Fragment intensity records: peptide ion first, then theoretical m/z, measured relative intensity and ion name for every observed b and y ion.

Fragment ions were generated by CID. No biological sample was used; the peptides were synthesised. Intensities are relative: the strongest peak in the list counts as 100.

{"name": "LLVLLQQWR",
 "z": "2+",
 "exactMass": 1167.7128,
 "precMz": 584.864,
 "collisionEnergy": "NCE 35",
 "mz_array": [175.119, 227.175, 309.161, 326.244, 361.198, 365.703, 422.245, 439.328, 471.780, 489.257, 528.322, 552.412, 617.315, 680.471, 730.399, 808.529, 843.484, 942.552, 994.608],
 "intensity_array": [10, 40, 1, 49, 44, 4, 4, 42, 75, 60, 16, 73, 100, 24, 91, 29, 82, 58, 21],
 "label": ["y1", "b2", "y4++", "b3", "y2", "y5++", "y6++", "b4", "y7++", "y3", "y8++", "b5", "y4", "b6", "y5", "b7", "y6", "y7", "b8"]}

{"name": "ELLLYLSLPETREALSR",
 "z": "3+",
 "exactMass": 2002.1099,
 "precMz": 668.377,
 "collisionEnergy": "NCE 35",
 "mz_array": [243.134, 356.218, 469.302, 529.783, 629.841, 632.365, 686.383, 745.449, 767.915, 814.948, 824.457, 832.464, 880.999, 945.566],
 "intensity_array": [4, 5, 4, 49, 46, 4, 75, 4, 100, 6, 23, 2, 23, 2],
 "label": ["b2", "b3", "b4", "y9++", "y11++", "b5", "y12++", "b6", "y13++", "b14++", "y14++", "y7", "y15++", "b8"]}

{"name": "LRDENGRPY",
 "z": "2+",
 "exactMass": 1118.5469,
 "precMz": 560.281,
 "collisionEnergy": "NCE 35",
 "mz_array": [182.081, 270.192, 279.134, 368.175, 385.219, 421.217, 435.235, 469.744, 492.257, 503.739, 514.262, 606.299, 628.305, 685.326, 735.342, 841.427, 850.369],
 "intensity_array": [2, 12, 36, 3, 23, 100, 2, 21, 9, 4, 22, 27, 8, 8, 22, 5, 40],
 "label": ["y1", "b2", "y2", "y6++", "b3", "b7++", "y3", "b8++", "y4", "y8++", "b4", "y5", "b5", "b6", "y6", "b7", "y7"]}

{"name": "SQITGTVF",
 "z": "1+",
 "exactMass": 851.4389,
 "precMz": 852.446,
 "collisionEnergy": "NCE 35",
 "mz_array": [430.230, 487.251, 524.271, 588.299, 637.356, 687.367],
 "intensity_array": [4, 3, 12, 16, 7, 100],
 "label": ["b4", "b5", "y5", "b6", "y6", "b7"]}

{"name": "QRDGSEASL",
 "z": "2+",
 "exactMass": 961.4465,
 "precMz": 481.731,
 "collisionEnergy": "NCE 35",
 "mz_array": [219.134, 285.167, 290.171, 372.667, 416.183, 419.214, 544.247, 673.290, 678.294, 744.327, 831.359],
 "intensity_array": [48, 5, 10, 14, 100, 5, 5, 17, 5, 67, 17],
 "label": ["y2", "b2", "y3", "b7++", "b8++", "y4", "b5", "b6", "y7", "b7", "b8"]}

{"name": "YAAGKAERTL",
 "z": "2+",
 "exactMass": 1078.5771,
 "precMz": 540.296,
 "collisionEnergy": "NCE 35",
 "mz_array": [233.150, 235.108, 306.145, 359.216, 363.166, 387.727, 389.251, 423.246, 424.225, 458.764, 474.749, 491.261, 518.293, 562.298, 589.330, 691.341, 717.425, 774.447, 845.484, 847.442, 916.521],
 "intensity_array": [2, 21, 6, 8, 5, 15, 9, 100, 10, 44, 20, 9, 27, 5, 71, 4, 13, 28, 22, 2, 1],
 "label": ["y2", "b2", "b3", "y6++", "b4", "y7++", "y3", "y8++", "b8++", "y9++", "b9++", "b5", "y4", "b6", "y5", "b7", "y6", "y7", "y8", "b8", "y9"]}